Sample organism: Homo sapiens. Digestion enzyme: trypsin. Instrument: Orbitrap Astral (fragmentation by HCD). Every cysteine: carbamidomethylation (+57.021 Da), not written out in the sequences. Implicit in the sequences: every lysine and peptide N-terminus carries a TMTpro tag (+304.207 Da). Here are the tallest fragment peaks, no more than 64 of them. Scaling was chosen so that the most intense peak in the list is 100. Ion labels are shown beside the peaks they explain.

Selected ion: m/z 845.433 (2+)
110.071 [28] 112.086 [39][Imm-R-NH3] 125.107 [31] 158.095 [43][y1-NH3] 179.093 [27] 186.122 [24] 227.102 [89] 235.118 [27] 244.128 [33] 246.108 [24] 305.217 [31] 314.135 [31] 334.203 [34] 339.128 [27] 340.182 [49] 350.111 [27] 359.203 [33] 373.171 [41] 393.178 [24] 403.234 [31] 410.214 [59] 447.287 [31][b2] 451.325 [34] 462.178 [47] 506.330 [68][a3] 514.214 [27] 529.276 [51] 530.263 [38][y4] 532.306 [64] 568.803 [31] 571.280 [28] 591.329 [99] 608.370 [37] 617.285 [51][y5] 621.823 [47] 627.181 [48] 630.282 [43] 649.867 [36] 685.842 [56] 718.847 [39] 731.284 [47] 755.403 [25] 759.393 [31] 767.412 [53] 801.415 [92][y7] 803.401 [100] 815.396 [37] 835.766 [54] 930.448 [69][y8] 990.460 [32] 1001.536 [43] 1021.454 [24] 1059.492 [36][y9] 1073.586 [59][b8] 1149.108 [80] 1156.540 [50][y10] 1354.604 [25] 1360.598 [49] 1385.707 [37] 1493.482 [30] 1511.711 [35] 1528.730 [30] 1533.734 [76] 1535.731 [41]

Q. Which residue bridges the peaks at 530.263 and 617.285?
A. gap=87.022; residue=serine (S); residue mass=87.032

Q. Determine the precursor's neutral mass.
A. 1688.851 Da, calculated as (m/z − 1.00728) × 2.

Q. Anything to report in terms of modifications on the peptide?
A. Nope.

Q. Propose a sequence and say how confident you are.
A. AASPEELASPEER
Confidence in the match: confident

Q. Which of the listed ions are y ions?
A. y4, y5, y7, y8, y9 and y10.

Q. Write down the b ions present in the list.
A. b2 and b8.